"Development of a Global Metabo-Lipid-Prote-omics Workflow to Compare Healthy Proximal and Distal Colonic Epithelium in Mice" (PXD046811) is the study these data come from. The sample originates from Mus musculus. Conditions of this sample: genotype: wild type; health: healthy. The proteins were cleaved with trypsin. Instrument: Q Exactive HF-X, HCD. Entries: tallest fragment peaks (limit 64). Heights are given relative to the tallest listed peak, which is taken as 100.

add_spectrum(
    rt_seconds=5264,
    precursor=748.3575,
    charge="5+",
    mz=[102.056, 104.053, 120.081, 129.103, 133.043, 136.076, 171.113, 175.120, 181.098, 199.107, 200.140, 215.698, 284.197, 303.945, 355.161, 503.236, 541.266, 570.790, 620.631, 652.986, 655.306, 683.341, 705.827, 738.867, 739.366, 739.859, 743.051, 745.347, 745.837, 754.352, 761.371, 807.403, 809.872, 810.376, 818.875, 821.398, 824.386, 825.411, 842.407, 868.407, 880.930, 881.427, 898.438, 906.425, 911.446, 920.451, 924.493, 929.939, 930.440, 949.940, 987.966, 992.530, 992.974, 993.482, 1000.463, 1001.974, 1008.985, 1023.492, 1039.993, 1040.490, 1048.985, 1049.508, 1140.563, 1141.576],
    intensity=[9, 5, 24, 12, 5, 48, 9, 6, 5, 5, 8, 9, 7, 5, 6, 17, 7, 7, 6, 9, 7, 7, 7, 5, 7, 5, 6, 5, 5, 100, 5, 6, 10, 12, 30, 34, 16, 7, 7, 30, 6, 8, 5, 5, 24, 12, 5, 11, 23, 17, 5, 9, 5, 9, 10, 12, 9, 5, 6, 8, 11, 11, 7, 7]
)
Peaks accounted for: 102.056: E immonium, 104.053: M immonium, 120.081: F immonium, 133.043: C(cam) immonium, 136.076: Y immonium, 171.113: internal PT-28, 175.120: y(1), 181.098: internal PT-18, 199.107: internal PT, 355.161: internal PQE, 503.236: y(12)^3, 570.790: b(10)^2, 655.306: y(10)^2, 683.341: b(12)^2, 705.827: y(11)^2, 738.867: b(13)-18^2, 739.366: b(13)-18^2 isotope, 745.347: y(12)-18^2, 745.837: y(12)-17^2, 754.352: y(12)^2, 809.872: y(13)-18^2, 810.376: y(13)-18^2 isotope, 818.875: y(13)^2, 821.398: b(14)^2, 868.407: y(14)^2, 911.446: b(16)-18^2, 920.451: b(16)^2, 949.940: y(15)^2, 992.974: b(17)-18^2, 993.482: b(17)-18^2 isotope, 1000.463: y(16)^2, 1001.974: b(17)^2, 1039.993: y(17)-18^2, 1040.490: y(17)-18^2 isotope, 1048.985: y(17)^2, 1140.563: b(10), 1141.576: b(10) isotope
ID: KLC(+57.02)MAALSHQPQEFPTYVEPTNDEIC(+57.02)EAFRR
Assignment confidence: 90%
PTMs: carbamidomethylation on C3 and carbamidomethylation on C26
Formula: C162H249N45O51S3
Calculated monoisotopic mass: 3736.7436 Da
Error: +2.0 ppm
Explained intensity: 71%
Bonds covered: 11 of 30
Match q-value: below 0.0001
Protein match: Vitamin D-binding protein (Gc, P21614)
Residues the ladder does not order: K1-Q10, P11-Q12, E13-F14, N22-R30